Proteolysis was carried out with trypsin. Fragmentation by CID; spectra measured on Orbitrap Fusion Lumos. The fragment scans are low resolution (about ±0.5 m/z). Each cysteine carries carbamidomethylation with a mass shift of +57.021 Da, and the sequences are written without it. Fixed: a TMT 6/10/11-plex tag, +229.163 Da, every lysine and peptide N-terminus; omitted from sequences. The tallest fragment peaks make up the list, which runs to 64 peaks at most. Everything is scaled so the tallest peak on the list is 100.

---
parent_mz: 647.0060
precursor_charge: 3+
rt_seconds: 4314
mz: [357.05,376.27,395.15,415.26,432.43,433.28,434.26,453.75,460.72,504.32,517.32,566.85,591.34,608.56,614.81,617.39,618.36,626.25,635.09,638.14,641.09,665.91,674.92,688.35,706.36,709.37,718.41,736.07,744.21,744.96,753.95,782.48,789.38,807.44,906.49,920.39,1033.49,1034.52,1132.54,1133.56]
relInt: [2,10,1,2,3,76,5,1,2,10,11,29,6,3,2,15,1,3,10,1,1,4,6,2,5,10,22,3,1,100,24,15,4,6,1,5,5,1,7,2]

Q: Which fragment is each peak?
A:
376.27 → y1 +K
433.28 → y2 +G
504.32 → y3 +A
591.34 → y4 +S
706.36 → y5 +D
807.44 → y6 +T
906.49 → y7 +V
920.39 → b6
1033.49 → b7 +L
517.32 → b7++
1132.54 → b8 +V
617.39 → b9++ +T
674.92 → b10++ +D
718.41 → b11++ +S
753.95 → b12++ +A
665.91 → b10-H2O++
709.37 → b11-H2O++
744.96 → b12-H2O++
566.85 → b8++ or y9-H2O++
782.48 → b13++ or y13-H2O++
434.26 → y2 13C
1034.52 → b7 13C
1133.56 → b8 13C

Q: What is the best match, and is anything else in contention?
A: QMENGMLVTDSAGK
Estimated confidence: 99%

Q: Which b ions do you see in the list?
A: b6, b7, b8, b9, b10, b11 and b12.